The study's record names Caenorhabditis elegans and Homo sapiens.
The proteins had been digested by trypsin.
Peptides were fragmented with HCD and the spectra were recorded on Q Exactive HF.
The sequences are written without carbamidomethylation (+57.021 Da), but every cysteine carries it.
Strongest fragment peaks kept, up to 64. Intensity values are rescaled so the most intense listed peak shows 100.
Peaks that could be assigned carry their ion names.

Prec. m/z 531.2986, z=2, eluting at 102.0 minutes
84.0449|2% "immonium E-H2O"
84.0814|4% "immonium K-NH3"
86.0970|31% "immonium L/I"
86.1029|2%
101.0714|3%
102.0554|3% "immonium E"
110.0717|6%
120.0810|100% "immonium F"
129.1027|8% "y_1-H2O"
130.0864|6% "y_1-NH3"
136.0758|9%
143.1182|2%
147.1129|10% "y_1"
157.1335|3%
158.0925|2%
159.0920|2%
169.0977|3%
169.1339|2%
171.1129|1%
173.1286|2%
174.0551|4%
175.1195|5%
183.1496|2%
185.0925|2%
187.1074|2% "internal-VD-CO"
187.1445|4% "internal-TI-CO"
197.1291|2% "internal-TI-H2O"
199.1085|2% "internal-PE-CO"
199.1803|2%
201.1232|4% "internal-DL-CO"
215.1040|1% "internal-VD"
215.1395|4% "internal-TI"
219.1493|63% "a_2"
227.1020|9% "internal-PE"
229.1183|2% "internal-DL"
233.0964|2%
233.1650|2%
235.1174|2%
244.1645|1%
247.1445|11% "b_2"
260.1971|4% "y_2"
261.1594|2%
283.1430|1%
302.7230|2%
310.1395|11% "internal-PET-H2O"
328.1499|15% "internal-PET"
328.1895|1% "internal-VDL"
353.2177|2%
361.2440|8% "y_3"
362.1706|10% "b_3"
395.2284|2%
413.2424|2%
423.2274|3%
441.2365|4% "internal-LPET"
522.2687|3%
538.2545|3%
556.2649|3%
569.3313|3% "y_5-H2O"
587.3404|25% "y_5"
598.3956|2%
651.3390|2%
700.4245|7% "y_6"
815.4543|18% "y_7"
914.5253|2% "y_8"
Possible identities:
- FVDLPETIK (confidence 99%)
Calculated mass: 1060.5805 Da | Precursor mass error: +2.1 ppm | Protein match: Alpha,alpha-trehalose-phosphate synthase [UDP-forming] 2 (tps-2, O45380) | Location: 556-564 | Neutral mass: 1060.583 Da